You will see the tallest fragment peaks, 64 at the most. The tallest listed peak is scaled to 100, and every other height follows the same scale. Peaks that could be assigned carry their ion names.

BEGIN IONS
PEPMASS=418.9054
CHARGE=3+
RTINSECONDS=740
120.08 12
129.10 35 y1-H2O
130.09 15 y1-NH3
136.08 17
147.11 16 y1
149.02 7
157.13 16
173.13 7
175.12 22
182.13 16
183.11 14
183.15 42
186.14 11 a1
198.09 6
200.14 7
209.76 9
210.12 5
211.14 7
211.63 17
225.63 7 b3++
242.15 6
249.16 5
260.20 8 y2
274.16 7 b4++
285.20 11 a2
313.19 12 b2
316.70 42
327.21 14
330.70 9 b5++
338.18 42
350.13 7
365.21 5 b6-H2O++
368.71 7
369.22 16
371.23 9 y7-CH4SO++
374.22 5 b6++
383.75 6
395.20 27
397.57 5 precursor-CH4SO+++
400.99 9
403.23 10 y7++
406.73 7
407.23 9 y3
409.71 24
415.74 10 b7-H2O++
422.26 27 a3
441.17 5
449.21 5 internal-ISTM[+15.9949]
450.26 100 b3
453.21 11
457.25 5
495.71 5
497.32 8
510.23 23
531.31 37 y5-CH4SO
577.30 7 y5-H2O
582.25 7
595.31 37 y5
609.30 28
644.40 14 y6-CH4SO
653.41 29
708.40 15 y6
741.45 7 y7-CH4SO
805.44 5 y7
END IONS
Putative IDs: {"[+57.0215]-RVHPISTM[+15.9949]IK": "60%", "RVH[+57.0215]PISTM[+15.9949]IK": "10%", "something else": "30%"}
Too few site-determining ions to place the modification firmly.

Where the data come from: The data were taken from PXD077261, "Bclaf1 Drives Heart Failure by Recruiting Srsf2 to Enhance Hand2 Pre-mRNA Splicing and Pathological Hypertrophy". The sample is from Mus musculus. Sample conditions: extract: gel band, in-gel tryptic digest. The proteins underwent trypsin digestion. Fragment spectra were generated by HCD and measured on Q Exactive.